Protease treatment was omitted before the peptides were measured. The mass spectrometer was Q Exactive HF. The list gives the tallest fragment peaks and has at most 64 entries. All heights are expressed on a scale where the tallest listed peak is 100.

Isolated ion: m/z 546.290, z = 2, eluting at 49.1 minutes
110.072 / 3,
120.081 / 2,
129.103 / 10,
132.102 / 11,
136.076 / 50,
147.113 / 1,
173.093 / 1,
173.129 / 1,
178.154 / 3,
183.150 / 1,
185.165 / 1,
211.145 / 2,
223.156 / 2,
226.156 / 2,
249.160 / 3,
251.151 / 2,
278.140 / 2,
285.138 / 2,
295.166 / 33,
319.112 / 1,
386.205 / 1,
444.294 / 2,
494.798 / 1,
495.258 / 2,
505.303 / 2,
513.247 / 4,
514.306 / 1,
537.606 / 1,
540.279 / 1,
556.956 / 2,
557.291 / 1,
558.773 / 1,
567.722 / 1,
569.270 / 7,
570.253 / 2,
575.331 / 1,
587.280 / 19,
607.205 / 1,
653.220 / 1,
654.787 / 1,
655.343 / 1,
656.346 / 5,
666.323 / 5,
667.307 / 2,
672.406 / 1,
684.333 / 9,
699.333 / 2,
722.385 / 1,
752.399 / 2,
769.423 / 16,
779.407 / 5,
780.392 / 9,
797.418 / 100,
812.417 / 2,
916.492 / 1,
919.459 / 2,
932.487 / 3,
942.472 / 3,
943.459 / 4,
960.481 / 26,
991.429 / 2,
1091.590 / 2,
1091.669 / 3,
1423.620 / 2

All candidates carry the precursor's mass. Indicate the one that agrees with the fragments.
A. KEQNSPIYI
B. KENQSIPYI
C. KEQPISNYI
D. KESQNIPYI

Answer: A

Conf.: near certain, 99%
What each peak is: 797.418 (b7), 136.076 (imm. Y), 295.166 (y2), 960.481 (b8), 587.280 (b5), 769.423 (a7), 132.102 (y1), 780.392 (b7-NH3), 684.333 (b6), 569.270 (b5-H2O), 779.407 (b7-H2O), 666.323 (b6-H2O), 943.459 (b8-NH3), 932.487 (a8), 942.472 (b8-H2O), 285.138 (b5-H2O 2+), 570.253 (b5-NH3), 505.303 (y4), 667.307 (b6-NH3), 211.145 (internal PI), 183.150 (internal PI-CO), 386.205 (b3)